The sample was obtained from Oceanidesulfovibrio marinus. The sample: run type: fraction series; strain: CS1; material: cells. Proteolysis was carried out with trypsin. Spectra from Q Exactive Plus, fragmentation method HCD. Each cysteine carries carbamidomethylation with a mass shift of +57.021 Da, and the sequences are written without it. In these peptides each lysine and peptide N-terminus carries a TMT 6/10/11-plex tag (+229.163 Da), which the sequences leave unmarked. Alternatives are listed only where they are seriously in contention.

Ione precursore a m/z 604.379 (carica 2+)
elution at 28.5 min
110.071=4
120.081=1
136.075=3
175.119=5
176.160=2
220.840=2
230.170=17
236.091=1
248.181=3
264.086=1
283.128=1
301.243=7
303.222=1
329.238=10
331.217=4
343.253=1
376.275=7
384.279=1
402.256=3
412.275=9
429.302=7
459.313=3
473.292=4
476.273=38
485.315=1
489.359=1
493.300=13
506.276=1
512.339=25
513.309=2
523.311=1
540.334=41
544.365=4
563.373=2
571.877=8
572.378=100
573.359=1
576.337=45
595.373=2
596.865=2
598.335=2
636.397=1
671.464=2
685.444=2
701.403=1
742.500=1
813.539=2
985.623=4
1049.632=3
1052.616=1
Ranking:
* TAAVLM[Oxidation]K (prob. 0.90)
Modifications: oxidation on M6; Elemental formula: C48[13C]8H100N10[15N]2O14S; Theoretical neutral mass: 1206.7412 Da; Bond coverage: 6 of 6; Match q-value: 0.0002; Organism: Oceanidesulfovibrio marinus; Residues the ladder does not order: none
Peaks accounted for: precursor-CH4SO++ 572.378, whole tag 230.170, y1 376.275, b3 473.292, b1 331.217, b2 402.256, y2-CH4SO 459.313, b5 685.444, precursor-H2O++ 595.373, y4-CH4SO 671.464, y6-CH4SO 813.539, y3 636.397, y2 523.311, y5-CH4SO 742.500, a1 303.222